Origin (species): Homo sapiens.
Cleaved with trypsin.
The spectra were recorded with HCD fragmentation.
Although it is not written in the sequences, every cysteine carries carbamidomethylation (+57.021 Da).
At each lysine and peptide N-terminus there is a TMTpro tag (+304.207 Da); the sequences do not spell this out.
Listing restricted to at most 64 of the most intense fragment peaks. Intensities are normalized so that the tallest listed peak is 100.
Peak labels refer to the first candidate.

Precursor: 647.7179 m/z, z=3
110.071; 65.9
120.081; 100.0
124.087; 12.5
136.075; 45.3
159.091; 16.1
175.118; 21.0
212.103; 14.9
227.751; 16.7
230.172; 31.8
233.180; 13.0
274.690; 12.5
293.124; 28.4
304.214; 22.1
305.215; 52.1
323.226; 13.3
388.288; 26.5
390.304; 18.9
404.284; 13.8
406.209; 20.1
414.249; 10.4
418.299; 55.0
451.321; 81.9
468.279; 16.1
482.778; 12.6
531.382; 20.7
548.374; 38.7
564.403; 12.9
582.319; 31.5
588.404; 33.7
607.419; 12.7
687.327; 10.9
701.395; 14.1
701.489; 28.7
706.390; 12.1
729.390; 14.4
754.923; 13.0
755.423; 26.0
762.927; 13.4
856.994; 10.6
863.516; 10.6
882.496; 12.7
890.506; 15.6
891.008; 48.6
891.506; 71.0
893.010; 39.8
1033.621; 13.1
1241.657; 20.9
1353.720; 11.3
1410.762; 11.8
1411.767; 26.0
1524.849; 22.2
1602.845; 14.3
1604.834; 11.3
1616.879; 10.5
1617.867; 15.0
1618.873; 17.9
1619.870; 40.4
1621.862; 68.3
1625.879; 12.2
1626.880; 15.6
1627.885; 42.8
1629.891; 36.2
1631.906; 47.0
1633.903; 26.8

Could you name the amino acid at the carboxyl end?
The residue is lysine (K).

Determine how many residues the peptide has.
Residue count: 11.

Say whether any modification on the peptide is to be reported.
Modifications to report: none.

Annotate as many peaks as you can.
120.081 is imm F; 451.321 is y1; 418.299 is b1; 305.215 is intact tag; 588.404 is b3; 701.489 is b4; 304.214 is y2^2; 531.382 is b2; 390.304 is a1; 607.419 is y2; 482.778 is y5^2; 1410.762 is y9

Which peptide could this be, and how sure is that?
LLGIFENQDRK
Est. probability: 0.99

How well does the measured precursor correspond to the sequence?
Theoretical m/z = 647.7186, thus error = -1.1 ppm.

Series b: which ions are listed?
b1, b2, b3 and b4.

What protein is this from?
Diphosphoinositol polyphosphate phosphohydrolase 2 (NUDT4, Q9NZJ9), residues 80 to 90.

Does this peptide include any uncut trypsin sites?
1, namely after R10.